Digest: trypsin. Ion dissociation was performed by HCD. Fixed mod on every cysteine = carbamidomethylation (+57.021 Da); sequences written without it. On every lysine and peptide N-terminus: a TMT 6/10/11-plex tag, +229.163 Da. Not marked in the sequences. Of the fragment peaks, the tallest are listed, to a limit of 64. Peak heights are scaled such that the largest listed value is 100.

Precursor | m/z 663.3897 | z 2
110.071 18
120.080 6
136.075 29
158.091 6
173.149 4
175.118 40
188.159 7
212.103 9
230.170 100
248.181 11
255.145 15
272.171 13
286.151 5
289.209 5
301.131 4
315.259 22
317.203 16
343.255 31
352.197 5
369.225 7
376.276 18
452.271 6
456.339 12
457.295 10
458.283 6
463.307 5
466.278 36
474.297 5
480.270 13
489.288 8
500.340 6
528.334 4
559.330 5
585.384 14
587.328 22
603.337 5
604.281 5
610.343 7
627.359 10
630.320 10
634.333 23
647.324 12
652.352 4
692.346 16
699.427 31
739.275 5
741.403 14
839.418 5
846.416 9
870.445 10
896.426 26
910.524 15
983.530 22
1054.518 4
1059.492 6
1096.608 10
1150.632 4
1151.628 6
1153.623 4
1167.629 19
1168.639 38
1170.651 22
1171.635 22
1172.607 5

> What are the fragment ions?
{"y1 +R": 175.118, "y5": 627.359, "y6 +N": 741.403, "y7 +E": 870.445, "y8 +I": 983.530, "b1 +I": 343.255, "b2 +I": 456.339, "b3 +E": 585.384, "b4 +N": 699.427, "b6 +PN": 910.524, "y1-NH3": 158.091, "y2-NH3": 286.151, "a1": 315.259, "intact tag": 230.170}

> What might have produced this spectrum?
IIENPNIQR
Assignment confidence: firm

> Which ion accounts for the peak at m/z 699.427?
The m/z 699.427 peak is b4, meaning the first 4 residues (IIEN), charge 1+.

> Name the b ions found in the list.
b1, b2, b3, b4 and b6.